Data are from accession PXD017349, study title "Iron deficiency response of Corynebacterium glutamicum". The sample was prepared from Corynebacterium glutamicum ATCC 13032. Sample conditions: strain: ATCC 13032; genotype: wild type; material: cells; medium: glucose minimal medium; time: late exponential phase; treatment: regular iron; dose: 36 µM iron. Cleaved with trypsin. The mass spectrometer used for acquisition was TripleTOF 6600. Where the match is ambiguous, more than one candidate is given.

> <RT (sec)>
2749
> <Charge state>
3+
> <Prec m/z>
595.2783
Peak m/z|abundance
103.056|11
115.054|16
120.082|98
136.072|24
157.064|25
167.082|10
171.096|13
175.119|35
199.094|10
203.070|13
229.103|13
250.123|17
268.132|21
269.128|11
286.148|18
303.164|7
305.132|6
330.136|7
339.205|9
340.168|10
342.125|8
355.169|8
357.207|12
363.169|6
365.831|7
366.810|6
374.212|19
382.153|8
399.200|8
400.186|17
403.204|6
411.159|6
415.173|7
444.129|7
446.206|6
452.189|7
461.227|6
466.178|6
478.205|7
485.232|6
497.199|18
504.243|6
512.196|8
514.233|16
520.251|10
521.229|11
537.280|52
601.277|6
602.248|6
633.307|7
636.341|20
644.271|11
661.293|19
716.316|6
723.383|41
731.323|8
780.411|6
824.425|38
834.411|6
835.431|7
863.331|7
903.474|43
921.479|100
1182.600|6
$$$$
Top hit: SDPSTNNFPTSVYAQR
Certainty: 0.99
Error: -2.4 ppm | Intensity explained: 53% | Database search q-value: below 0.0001 | Precursor neutral mass: 1782.813 Da | Residues whose order the peaks leave open: S1-N6, N7-F8, A14-Q15
Ions assigned:
mz,ion
175.119,y1
374.212,y3
537.280,y4
636.341,y5
723.383,y6
824.425,y7
921.479,y8
1182.600,y10
602.248,b6
286.148,y2-NH3
520.251,y4-NH3
903.474,y8-H2O
363.169,internal YAQ
400.186,internal PSTN
661.293,internal PSTNNF
120.082,imm F